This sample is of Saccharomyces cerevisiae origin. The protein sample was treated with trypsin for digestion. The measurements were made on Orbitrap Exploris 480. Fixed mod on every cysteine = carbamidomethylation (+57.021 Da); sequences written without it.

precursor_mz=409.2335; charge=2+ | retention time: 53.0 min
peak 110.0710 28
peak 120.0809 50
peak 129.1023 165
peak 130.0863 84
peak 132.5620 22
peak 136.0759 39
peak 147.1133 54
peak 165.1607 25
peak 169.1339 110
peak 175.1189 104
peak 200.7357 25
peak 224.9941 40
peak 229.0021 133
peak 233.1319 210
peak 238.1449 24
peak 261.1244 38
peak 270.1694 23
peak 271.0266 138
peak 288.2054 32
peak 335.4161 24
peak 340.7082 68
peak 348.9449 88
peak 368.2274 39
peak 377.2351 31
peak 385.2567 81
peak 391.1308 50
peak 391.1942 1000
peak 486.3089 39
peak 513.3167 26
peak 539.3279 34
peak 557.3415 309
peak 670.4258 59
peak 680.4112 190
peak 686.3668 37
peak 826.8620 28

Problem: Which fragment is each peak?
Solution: 557.34 y5; 233.13 a2; 175.12 y1; 385.26 y3; 670.43 y6; 368.23 y3-NH3; 486.31 y4; 261.12 b2; 539.33 y5-H2O; 288.21 y2; 377.24 prec-CH4SO^2; 270.17 y5-H2O^2

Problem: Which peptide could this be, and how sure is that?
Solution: M[Oxidation]IATPIR
Conf.: 99%